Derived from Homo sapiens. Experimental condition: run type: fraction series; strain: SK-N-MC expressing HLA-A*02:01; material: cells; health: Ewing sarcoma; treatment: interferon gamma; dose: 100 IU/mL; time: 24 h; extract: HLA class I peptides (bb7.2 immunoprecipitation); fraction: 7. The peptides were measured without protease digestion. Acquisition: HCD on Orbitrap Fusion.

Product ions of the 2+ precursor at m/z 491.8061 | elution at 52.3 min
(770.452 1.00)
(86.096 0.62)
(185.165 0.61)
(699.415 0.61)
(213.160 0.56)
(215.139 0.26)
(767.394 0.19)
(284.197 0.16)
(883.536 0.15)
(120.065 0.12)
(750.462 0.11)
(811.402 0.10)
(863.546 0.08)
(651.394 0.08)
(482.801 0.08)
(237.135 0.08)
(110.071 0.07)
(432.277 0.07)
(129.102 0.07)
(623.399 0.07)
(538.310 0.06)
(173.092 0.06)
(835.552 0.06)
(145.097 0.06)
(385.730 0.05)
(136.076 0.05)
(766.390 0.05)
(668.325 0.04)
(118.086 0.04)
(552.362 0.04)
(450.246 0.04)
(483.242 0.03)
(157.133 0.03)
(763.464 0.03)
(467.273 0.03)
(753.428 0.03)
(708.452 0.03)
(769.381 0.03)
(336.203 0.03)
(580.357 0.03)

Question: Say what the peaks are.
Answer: 86.096 = imm L/I | 120.065 = y1 | 185.165 = a2 | 213.160 = b2 | 215.139 = y2-H2O | 284.197 = b3 | 385.730 = y7++ | 432.277 = b8++ | 467.273 = PRVN internal | 482.801 = precursor-H2O++ | 580.357 = PRVNL internal | 699.415 = y6 | 750.462 = b7 | 753.428 = y7-NH3 | 770.452 = y7 | 835.552 = a8 | 863.546 = b8 | 883.536 = y8

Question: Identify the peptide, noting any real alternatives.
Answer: VLAPRVNLT
Confidence: 0.99

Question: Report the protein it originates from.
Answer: DNA oxidative demethylase ALKBH2 (ALKBH2, Q6NS38), residues 244 to 252.